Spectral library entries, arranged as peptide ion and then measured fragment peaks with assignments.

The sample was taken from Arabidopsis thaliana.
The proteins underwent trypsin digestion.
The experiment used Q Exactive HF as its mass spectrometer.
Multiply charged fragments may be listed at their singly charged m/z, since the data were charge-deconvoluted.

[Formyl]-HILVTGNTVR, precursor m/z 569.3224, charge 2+
84.081 / 17
86.097 / 18 [imm(L/I)]
110.072 / 18 [imm(H)]
120.081 / 7
129.102 / 38
138.066 / 5 [a1]
147.113 / 11
166.061 / 100 [b1]
175.120 / 12 [y1]
184.107 / 7
212.103 / 22
223.156 / 6
251.150 / 26 [a2]
261.133 / 8 [b2-H2O]
279.145 / 97 [b2]
289.161 / 7
294.180 / 11
313.150 / 9
374.220 / 6 [b3-H2O]
388.230 / 10
392.229 / 37 [b3]
491.299 / 7 [b4]
546.303 / 14 [y5]
560.324 / 34
560.743 / 6
560.817 / 9
647.347 / 56 [y6]
712.299 / 12
746.416 / 63 [y7]
825.379 / 7
832.469 / 11
859.500 / 87 [y8]
896.463 / 10
926.428 / 15
972.592 / 9 [y9]
982.567 / 12
1040.474 / 20
1073.651 / 18
1109.641 / 7
1137.668 / 63
Estimated probability: 0.85